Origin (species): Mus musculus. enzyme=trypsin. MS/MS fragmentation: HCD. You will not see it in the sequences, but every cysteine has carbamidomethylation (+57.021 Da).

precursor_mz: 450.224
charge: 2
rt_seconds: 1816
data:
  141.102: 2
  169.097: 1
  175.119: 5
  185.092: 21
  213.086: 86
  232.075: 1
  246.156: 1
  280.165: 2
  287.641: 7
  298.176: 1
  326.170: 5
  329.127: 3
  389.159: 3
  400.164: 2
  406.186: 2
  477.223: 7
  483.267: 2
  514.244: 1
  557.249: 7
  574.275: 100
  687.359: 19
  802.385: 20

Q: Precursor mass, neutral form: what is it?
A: The value is 898.433 Da, the product of (m/z − 1.00728) and 2.

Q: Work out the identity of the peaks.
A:
mz,ion
175.119,y1
246.156,y2
406.186,y3
477.223,y4
574.275,y5
287.641,y5^2
687.359,y6
802.385,y7
213.086,b2
326.170,b3
389.159,y3-17
557.249,y5-17
185.092,a2
298.176,a3
141.102,int. PA-28
169.097,int. PA
232.075,int. AC
329.127,int. PAC
400.164,int. PACA

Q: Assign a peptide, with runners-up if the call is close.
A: PDIPACAR (0.99)

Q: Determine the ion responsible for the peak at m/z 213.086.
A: For m/z 213.086, the assignment is b2: the first 2 residues (PD), charge 1+.

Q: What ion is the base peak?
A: mz=574.275; ion=y5; description=the last 5 residues (PACAR), charge 1+